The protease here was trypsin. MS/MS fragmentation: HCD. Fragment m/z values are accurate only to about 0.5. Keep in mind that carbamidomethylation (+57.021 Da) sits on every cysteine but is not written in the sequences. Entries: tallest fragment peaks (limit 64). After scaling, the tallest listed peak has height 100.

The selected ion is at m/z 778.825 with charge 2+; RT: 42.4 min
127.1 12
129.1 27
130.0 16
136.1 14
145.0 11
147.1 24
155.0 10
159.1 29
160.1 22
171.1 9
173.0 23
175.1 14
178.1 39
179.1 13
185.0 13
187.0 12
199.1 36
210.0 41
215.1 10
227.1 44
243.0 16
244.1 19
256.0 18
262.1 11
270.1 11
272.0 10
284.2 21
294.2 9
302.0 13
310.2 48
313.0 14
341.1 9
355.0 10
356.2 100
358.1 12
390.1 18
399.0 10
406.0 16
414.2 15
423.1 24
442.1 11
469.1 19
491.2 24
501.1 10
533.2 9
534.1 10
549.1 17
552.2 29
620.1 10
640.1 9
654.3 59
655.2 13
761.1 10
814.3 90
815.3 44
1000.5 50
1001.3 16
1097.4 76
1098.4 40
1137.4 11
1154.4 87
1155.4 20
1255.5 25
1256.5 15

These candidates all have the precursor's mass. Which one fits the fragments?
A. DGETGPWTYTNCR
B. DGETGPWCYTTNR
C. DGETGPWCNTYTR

Option B: DGETGPWCYTTNR.

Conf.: 0.99
Ions assigned: 814.3 is y6, 1154.4 is y9, 1097.4 is y8, 654.3 is y5, 1000.5 is y7, 815.3 is y6 13C, 1098.4 is y8 13C, 159.1 is immonium W, 1255.5 is y10, 491.2 is y4, 173.0 is b2, 1155.4 is y9 13C, 390.1 is y3, 549.1 is y8^2, 1001.3 is y7 13C, 1256.5 is y10 13C, 136.1 is immonium Y, 175.1 is y1, 655.2 is y5 13C, 302.0 is b3, 442.1 is b5-H2O, 145.0 is a2, 1137.4 is y9-NH3, 155.0 is b2-H2O